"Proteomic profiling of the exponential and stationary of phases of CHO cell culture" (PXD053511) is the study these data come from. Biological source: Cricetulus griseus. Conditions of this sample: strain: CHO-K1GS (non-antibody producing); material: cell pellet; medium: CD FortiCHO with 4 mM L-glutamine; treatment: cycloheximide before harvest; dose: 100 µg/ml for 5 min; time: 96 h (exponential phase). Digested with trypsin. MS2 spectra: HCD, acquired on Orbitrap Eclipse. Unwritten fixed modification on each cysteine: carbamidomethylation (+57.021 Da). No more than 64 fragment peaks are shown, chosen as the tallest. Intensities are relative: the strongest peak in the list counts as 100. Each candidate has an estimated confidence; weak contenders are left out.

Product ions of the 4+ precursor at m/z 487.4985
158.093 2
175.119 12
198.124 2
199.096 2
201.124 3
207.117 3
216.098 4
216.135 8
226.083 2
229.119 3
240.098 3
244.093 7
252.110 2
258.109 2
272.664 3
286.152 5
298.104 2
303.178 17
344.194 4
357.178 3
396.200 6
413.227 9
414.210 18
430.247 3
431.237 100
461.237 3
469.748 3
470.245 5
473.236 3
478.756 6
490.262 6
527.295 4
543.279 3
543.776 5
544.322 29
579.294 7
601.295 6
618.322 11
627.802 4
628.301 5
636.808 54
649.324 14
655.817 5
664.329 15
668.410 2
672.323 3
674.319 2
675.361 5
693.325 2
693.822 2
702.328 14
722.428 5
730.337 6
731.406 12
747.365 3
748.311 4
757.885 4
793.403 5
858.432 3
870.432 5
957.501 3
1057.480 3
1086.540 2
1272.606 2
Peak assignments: [(158.093, "y1-NH3"), (175.119, "y1"), (198.124, "b2-H2O"), (201.124, "VE-CO internal"), (216.135, "b2"), (229.119, "VE internal"), (240.098, "QE-H2O internal"), (258.109, "QE internal"), (272.664, "y4^2+"), (286.152, "y2-NH3"), (303.178, "y2"), (344.194, "b3"), (413.227, "y3-H2O"), (414.210, "y3-NH3"), (431.237, "y3"), (470.245, "b8-H2O^2+"), (473.236, "b4"), (527.295, "y4-NH3"), (543.776, "b9^2+"), (544.322, "y4"), (579.294, "b10^2+"), (601.295, "b5"), (627.802, "b11-H2O^2+"), (628.301, "b11-NH3^2+"), (636.808, "b11^2+"), (675.361, "y5"), (693.325, "b12-H2O^2+"), (693.822, "b12-NH3^2+"), (702.328, "b12^2+"), (730.337, "b6"), (858.432, "b7"), (957.501, "b8"), (1086.540, "b9"), (1272.606, "b11")]
Best hit: SKQEQEKVEADMIQQR [0.99]
Modified residues: none
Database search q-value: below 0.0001
Taxon: Cricetulus griseus
Measured neutral mass: 1945.965 Da